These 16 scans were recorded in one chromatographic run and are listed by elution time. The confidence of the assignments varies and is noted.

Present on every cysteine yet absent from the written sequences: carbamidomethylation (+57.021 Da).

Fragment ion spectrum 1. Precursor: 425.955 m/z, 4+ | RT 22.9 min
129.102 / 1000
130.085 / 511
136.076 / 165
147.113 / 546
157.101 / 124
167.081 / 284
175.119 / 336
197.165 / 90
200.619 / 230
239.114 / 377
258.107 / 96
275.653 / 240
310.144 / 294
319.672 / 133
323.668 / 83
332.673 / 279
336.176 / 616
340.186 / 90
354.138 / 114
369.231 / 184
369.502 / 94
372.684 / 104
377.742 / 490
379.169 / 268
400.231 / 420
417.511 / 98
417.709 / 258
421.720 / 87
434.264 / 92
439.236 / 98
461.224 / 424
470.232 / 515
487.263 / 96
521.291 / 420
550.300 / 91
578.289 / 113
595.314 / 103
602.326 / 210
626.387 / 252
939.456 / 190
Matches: {"KIDTHPS(ph)PSHSSTVK": "80%", "KIDTHPSPS(ph)HSSTVK": "5%"}
Positional isomers that this scan does not fully resolve.
Fragment matches for the leading candidate: y1-H2O = 129.102; y1-NH3 = 130.085; y1 = 147.113; b3-NH3 = 340.186; int DTH = 354.138; y10³⁺ = 369.502; y8²⁺ = 421.720; y4 = 434.264; y5 = 521.291; b5-NH3 = 578.289; b5 = 595.314

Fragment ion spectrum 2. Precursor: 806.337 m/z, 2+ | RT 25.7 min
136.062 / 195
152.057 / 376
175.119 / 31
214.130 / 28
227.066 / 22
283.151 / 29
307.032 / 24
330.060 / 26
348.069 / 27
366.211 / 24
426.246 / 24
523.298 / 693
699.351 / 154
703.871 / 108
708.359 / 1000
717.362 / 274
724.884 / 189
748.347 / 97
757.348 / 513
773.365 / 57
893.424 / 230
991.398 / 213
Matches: {"RGS(ph)SAAASPGS(ph)PPPGR": "35%", "RGSSAAAS(ph)PGS(ph)PPPGR": "30%", "RGSS(ph)AAASPGS(ph)PPPGR": "15%", "RGS(ph)SAAAS(ph)PGSPPPGR": "5%", "other": "15%"}
Positional isomers that this scan does not fully resolve.
Fragment matches for the leading candidate: y1 = 175.119; b2 = 214.130; b3-H3PO4 = 283.151; y4 = 426.246; y5 = 523.298; p-H3PO4²⁺ = 757.348; b11-H3PO4 = 991.398

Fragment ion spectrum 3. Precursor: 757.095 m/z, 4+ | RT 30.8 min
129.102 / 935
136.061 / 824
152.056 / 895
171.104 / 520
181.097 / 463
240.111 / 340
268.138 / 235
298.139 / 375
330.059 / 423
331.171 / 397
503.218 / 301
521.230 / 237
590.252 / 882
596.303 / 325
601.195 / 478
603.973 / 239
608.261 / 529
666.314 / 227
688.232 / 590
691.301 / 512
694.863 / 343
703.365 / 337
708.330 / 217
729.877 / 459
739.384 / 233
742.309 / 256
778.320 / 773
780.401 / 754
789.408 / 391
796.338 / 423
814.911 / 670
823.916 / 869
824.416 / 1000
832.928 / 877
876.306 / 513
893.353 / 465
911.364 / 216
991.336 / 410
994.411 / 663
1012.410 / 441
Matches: {"QEKPAEKPAETPVATSPTATDSTSGDSS(ph)R": "60%", "QEKPAEKPAETPVATSPTATDSTSGDS(ph)SR": "30%"}
Positional isomers that this scan does not fully resolve.
Fragment matches for the leading candidate: int PAE = 298.139; y3-H3PO4 = 331.171; y5-H3PO4 = 503.218; y6-H3PO4 = 590.252; b11-H2O²⁺ = 596.303; y5 = 601.195; b6-NH3 = 666.314; y6 = 688.232; y7-H3PO4 = 691.301; b13-NH3²⁺ = 694.863; b13²⁺ = 703.365; b14-H2O²⁺ = 729.877; y8-H3PO4 = 778.320; b15-H2O²⁺ = 780.401; b15²⁺ = 789.408; b16-H2O²⁺ = 823.916; b16-NH3²⁺ = 824.416; b16²⁺ = 832.928; y8 = 876.306; y9-H3PO4 = 893.353; y9 = 991.336; y10-H3PO4 = 994.411

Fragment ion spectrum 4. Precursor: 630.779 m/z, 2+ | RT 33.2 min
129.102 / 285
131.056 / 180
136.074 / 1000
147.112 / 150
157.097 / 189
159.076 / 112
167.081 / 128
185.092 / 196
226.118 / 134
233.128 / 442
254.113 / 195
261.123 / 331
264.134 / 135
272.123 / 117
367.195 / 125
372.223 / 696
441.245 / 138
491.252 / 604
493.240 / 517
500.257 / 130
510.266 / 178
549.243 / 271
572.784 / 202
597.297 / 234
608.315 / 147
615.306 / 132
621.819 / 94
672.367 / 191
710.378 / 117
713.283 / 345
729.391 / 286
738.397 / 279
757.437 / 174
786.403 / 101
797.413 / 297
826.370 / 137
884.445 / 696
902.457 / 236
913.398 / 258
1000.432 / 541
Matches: {"YPSSISSS(ph)PQK": "90%", "YPSSIS(ph)SSPQK": "5%"}
Positional isomers that this scan does not fully resolve.
Fragment matches for the leading candidate: y1-H2O = 129.102; imm(Y) = 136.074; y1 = 147.112; int PS-CO = 157.097; int PS-H2O = 167.081; int PS = 185.092; int PQ = 226.118; a2 = 233.128; int PSS-H2O = 254.113; b2 = 261.123; int PSS = 272.123; y3 = 372.223; y4-H3PO4 = 441.245; y10-H3PO4²⁺ = 500.257; y10²⁺ = 549.243; y6-H3PO4 = 615.306; y6 = 713.283; y7 = 826.370; y9-H3PO4 = 902.457; y8 = 913.398; y9 = 1000.432

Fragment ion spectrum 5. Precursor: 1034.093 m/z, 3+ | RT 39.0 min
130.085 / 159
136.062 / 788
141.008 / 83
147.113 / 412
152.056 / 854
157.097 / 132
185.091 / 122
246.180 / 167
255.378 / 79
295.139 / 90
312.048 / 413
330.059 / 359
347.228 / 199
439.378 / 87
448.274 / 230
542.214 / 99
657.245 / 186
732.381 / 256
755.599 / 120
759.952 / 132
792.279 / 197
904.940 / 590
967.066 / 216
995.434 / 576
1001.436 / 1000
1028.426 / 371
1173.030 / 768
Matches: {"SPQNDDHS(ph)DTDSEENRDNQQFLTTVK": "65%", "SPQNDDHSDT(ph)DSEENRDNQQFLTTVK": "15%", "other": "20%"}
Positional isomers that this scan does not fully resolve.
Fragment matches for the leading candidate: y1-NH3 = 130.085; y1 = 147.113; a2 = 157.097; b2 = 185.091; y2 = 246.180; b3-H2O = 295.139; y3 = 347.228; y4 = 448.274; b5 = 542.214; b6 = 657.245; y12²⁺ = 732.381; y15²⁺ = 904.940; p-H3PO4³⁺ = 1001.436; p-NH3³⁺ = 1028.426

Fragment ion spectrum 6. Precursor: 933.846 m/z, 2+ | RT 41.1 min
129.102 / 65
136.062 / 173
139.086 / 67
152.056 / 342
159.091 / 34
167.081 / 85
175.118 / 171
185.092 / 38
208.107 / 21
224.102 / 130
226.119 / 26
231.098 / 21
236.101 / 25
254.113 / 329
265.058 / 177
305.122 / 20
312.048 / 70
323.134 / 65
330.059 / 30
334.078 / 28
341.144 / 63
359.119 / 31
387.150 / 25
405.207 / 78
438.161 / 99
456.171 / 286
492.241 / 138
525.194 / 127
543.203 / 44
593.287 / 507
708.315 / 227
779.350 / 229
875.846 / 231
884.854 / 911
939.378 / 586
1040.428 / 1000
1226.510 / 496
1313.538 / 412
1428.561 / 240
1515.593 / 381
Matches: {"S(ph)PSSDSWTCADTSTER": "95%"}
Fragment matches: imm(W) = 159.091; b2-H3PO4 = 167.081; y1 = 175.118; int PS = 185.092; int TE = 231.098; b3-H3PO4 = 254.113; b2 = 265.058; b3-H2O = 334.078; b4-H3PO4 = 341.144; int PSSD = 387.150; y3 = 405.207; b5-H3PO4 = 456.171; y4 = 492.241; b6-H3PO4 = 543.203; y5 = 593.287; y6 = 708.315; y7 = 779.350; p-H3PO4²⁺ = 884.854; y8 = 939.378; y9 = 1040.428; y10 = 1226.510; y11 = 1313.538; y12 = 1428.561; y13 = 1515.593

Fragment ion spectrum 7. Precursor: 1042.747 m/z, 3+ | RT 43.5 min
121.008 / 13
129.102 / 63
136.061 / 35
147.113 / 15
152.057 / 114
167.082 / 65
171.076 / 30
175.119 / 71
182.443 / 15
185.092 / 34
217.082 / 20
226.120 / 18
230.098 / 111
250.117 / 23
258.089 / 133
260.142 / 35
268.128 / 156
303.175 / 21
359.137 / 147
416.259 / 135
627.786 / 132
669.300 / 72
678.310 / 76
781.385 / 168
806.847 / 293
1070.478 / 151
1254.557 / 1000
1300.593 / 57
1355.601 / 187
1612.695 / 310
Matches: no reliable match

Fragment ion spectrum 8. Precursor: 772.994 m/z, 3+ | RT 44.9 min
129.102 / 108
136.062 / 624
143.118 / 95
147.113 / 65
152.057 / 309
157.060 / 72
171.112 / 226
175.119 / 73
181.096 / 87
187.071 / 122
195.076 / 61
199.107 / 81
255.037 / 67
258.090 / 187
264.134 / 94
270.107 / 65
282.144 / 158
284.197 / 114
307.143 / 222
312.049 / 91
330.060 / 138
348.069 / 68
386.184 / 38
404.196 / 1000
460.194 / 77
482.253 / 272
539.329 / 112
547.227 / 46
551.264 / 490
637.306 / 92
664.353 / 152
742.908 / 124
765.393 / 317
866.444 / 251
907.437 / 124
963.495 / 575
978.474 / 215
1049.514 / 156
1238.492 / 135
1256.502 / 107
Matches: {"SS(ph)PSHSTTSGETDPTTIFPCK": "70%", "S(ph)SPSHSTTSGETDPTTIFPCK": "10%", "other": "20%"}
Positional isomers that this scan does not fully resolve.
Fragment matches for the leading candidate: y1-H2O = 129.102; y1 = 147.113; b2-H3PO4 = 157.060; int PT-CO = 171.112; int PT-H2O = 181.096; int GE = 187.071; int PT = 199.107; b2 = 255.037; int PC = 258.090; y2 = 307.143; y3-H2O = 386.184; y3 = 404.196; y8²⁺ = 482.253; y4 = 551.264; y5 = 664.353; y6 = 765.393; y7 = 866.444; y8 = 963.495; b13-H3PO4 = 1256.502

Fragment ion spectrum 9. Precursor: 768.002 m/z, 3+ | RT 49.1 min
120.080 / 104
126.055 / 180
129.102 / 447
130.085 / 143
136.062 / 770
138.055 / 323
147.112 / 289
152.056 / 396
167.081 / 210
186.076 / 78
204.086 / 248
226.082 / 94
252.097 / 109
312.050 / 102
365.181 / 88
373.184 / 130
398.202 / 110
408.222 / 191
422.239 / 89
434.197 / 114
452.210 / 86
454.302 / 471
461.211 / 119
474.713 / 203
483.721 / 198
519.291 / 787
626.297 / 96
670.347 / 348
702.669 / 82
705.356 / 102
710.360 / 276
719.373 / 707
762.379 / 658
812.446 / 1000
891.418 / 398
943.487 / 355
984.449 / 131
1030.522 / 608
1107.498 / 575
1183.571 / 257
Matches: {"QDKPMDTS(ph)VLSEEGGEPFQK": "60%", "QDKPMDT(ph)SVLSEEGGEPFQK": "30%"}
Positional isomers that this scan does not fully resolve.
Fragment matches for the leading candidate: imm(F) = 120.080; y1-H2O = 129.102; y1-NH3 = 130.085; y1 = 147.112; b2-H2O = 226.082; y7-NH3²⁺ = 373.184; y3 = 422.239; b4-NH3 = 452.210; y4 = 519.291; y6 = 705.356; y7 = 762.379; y8 = 891.418; b9-H3PO4 = 984.449; y10 = 1107.498

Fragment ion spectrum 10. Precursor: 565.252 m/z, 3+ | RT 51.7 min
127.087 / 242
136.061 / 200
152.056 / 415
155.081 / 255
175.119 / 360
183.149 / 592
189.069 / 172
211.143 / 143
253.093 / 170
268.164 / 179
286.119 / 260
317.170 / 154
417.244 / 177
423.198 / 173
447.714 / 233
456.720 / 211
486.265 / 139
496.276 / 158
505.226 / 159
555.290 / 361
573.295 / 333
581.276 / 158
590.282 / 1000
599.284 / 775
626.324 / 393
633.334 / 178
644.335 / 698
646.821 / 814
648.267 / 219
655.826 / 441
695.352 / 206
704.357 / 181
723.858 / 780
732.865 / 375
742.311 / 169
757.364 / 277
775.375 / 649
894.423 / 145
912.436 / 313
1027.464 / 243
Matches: {"MGPLGLDHMASS(ph)IER": "90%", "MGPLGLDHMAS(ph)SIER": "5%"}
Positional isomers that this scan does not fully resolve.
Fragment matches for the leading candidate: int GP-CO = 127.087; int GP = 155.081; y1 = 175.119; int PL-CO = 183.149; b2 = 189.069; int PL = 211.143; int DH = 253.093; int GPL = 268.164; b3 = 286.119; y3 = 417.244; int GLDH = 423.198; y8-H3PO4²⁺ = 456.720; y4-H3PO4 = 486.265; int PLGLD = 496.276; y5-H3PO4 = 573.295; y11-H3PO4²⁺ = 599.284; int PLGLDH = 633.334; y6-H3PO4 = 644.335; y11²⁺ = 648.267; y12-H3PO4²⁺ = 655.826; y13-H3PO4²⁺ = 704.357; y14-H3PO4²⁺ = 732.865; y6 = 742.311; y7-H3PO4 = 775.375; y8-H3PO4 = 912.436; y9-H3PO4 = 1027.464

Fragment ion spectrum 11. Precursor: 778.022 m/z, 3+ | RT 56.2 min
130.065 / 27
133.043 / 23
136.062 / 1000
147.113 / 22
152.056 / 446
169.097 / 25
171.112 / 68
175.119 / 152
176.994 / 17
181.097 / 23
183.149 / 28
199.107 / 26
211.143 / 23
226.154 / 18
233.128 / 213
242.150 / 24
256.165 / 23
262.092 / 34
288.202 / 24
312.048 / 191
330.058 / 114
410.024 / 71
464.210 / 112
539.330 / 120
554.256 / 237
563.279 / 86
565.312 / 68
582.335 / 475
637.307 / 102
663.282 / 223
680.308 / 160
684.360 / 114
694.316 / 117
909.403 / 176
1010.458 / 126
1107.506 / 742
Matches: {"QLSSTS(ph)PLAPYPTSQMVSSDR": "55%", "QLSS(ph)TSPLAPYPTSQMVSSDR": "10%", "QLS(ph)STSPLAPYPTSQMVSSDR": "10%", "QLSST(ph)SPLAPYPTSQMVSSDR": "10%"}
Positional isomers that this scan does not fully resolve.
Fragment matches for the leading candidate: y1 = 175.119; b2 = 242.150; y4 = 464.210; y10²⁺ = 554.256; y5 = 563.279; y6 = 694.316; y8 = 909.403; y9 = 1010.458; y10 = 1107.506

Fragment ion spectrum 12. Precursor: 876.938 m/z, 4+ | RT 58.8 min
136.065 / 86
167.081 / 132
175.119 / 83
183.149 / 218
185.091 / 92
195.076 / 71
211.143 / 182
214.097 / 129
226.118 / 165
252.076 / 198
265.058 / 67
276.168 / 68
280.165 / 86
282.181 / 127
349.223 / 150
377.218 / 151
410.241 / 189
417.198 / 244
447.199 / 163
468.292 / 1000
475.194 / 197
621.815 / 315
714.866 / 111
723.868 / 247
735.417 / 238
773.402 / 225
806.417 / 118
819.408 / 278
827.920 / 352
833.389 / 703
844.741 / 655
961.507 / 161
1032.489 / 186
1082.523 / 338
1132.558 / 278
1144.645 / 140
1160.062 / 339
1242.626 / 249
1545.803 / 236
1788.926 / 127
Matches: {"GSVPSPSPRPQALDATQVPS(ph)PLPLAQPST(ph)PPVR": "30%", "GSVPS(ph)PSPRPQALDATQVPSPLPLAQPST(ph)PPVR": "10%", "GSVPSPS(ph)PRPQALDATQVPSPLPLAQPST(ph)PPVR": "10%", "other": "50%"}
Positional isomers that this scan does not fully resolve.
Fragment matches for the leading candidate: y1 = 175.119; b3-H2O = 226.118; y5-H3PO4²⁺ = 276.168; int PLA = 282.181; int PQAL = 410.241; y7²⁺ = 417.198; y4 = 468.292; int PS(ph)PL = 475.194; y11²⁺ = 621.815; y7-H3PO4 = 735.417; y7 = 833.389; y9 = 1032.489; y11-H3PO4 = 1144.645; y11 = 1242.626; b18 = 1788.926

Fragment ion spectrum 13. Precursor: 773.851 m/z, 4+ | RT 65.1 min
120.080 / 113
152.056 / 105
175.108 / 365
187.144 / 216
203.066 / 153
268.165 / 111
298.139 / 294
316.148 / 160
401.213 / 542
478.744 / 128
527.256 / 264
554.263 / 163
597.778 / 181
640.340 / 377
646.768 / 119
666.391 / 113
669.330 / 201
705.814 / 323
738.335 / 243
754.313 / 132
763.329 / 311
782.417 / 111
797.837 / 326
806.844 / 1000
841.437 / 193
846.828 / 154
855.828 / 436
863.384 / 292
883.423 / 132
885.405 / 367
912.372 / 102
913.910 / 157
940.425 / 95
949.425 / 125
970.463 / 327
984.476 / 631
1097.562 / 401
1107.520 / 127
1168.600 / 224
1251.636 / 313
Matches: {"DSLLDGHFVLATLSDTDSHSQDLGS(ph)PER": "99%"}
Fragment matches: imm(F) = 120.080; b2 = 203.066; b3-H2O = 298.139; b3 = 316.148; y3 = 401.213; y5-H3PO4 = 527.256; y10-H3PO4²⁺ = 554.263; y11-H3PO4²⁺ = 597.778; y6-H3PO4 = 640.340; y11²⁺ = 646.768; y13-H3PO4²⁺ = 705.814; b7 = 738.335; y14-H3PO4²⁺ = 763.329; y15-H3PO4²⁺ = 806.844; y15-H2O²⁺ = 846.828; y15²⁺ = 855.828; y16-H3PO4²⁺ = 863.384; y8-H3PO4 = 883.423; b8 = 885.405; y16²⁺ = 912.372; y17-H3PO4²⁺ = 913.910; y18-H3PO4²⁺ = 949.425; y9-H3PO4 = 970.463; b9 = 984.476; b10 = 1097.562; y10-H3PO4 = 1107.520; b11 = 1168.600; b12-H2O = 1251.636

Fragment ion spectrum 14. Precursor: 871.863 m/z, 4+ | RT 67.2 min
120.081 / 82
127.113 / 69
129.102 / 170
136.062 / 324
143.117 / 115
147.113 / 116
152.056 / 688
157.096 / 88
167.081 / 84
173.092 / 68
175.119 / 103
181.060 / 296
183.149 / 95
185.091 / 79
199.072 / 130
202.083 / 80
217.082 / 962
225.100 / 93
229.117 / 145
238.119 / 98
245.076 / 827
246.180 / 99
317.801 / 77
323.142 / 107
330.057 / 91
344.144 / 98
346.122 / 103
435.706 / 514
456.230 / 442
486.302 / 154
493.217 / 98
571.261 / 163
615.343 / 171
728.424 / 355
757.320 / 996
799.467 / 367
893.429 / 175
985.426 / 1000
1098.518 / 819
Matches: {"DETDS(ph)PTVHLGLDSDS(ph)ESELVIDLGEDHSGR": "20%", "DETDS(ph)PTVHLGLDSDSES(ph)ELVIDLGEDHSGR": "20%", "DETDS(ph)PTVHLGLDS(ph)DSESELVIDLGEDHSGR": "20%", "DETDS(ph)PT(ph)VHLGLDSDSESELVIDLGEDHSGR": "5%", "other": "35%"}
Positional isomers that this scan does not fully resolve.
Fragment matches for the leading candidate: y1 = 175.119; a2 = 217.082; int HS = 225.100; int LD = 229.117; b2 = 245.076; b3 = 346.122; y8²⁺ = 435.706; y4 = 456.230; y9²⁺ = 493.217; y5 = 571.261; y7 = 757.320; y9 = 985.426; y10 = 1098.518

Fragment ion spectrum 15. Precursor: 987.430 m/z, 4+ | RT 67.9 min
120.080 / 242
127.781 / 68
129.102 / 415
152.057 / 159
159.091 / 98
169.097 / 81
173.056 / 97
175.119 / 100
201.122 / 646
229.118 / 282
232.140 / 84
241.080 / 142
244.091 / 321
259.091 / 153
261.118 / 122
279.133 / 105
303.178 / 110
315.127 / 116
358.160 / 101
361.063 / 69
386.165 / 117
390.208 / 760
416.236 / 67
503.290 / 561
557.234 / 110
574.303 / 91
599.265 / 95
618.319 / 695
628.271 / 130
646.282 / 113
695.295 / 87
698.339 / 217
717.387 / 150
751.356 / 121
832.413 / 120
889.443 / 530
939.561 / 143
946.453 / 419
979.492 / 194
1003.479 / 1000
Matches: {"DLETGT(ph)VLFEIAKPCVSDQEEDEEEGGGDVDISAGR": "35%", "DLETGTVLFEIAKPCVS(ph)DQEEDEEEGGGDVDISAGR": "30%", "DLET(ph)GTVLFEIAKPCVSDQEEDEEEGGGDVDISAGR": "20%"}
Positional isomers that this scan does not fully resolve.
Fragment matches for the leading candidate: imm(F) = 120.080; int GD = 173.056; y1 = 175.119; a2 = 201.122; b2 = 229.118; y2 = 232.140; int EE-H2O = 241.080; int DQ = 244.091; int EE = 259.091; y3 = 303.178; b3 = 358.160; y4 = 390.208; y5 = 503.290; b6-H3PO4 = 599.265; y6 = 618.319; b7-H3PO4 = 698.339; y7 = 717.387; y8 = 832.413; y9 = 889.443; y10 = 946.453; y11 = 1003.479

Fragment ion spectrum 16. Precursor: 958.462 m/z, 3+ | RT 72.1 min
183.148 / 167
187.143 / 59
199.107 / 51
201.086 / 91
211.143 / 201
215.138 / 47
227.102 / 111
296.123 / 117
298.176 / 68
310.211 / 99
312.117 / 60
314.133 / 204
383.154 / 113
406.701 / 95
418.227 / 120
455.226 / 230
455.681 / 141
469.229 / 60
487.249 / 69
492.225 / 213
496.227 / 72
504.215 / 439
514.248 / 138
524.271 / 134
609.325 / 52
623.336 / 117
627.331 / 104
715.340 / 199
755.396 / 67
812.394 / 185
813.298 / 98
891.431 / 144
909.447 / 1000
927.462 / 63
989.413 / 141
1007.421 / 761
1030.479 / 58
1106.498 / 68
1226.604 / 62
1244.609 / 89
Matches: {"EAEALLQSMGLTPESPIVPPPMS(ph)PSSK": "90%"}
Fragment matches: int PI-CO = 183.148; int LT-CO = 187.143; int TP = 199.107; b2 = 201.086; int PI = 211.143; int LT = 215.138; int PE = 227.102; int PES-H2O = 296.123; int SPI = 298.176; int PIV = 310.211; b3-H2O = 312.117; int PES = 314.133; b4-H2O = 383.154; y8-H3PO4²⁺ = 406.701; y4 = 418.227; y9-H3PO4²⁺ = 455.226; y5-H3PO4 = 487.249; y9²⁺ = 504.215; b5 = 514.248; int PESPI = 524.271; b6-H2O = 609.325; int PESPIV = 623.336; b6 = 627.331; y7-H3PO4 = 715.340; b7 = 755.396; y8-H3PO4 = 812.394; y9-H3PO4 = 909.447; y9-H2O = 989.413; y9 = 1007.421; b10 = 1030.479; y10 = 1106.498; b12-H2O = 1226.604; b12 = 1244.609

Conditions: Sample species: Homo sapiens. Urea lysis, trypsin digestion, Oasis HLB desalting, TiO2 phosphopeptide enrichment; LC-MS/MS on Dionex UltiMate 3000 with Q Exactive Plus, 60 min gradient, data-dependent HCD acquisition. Sample details: material: cancer cell line. Digestion enzyme: trypsin. The instrument was Q Exactive Plus.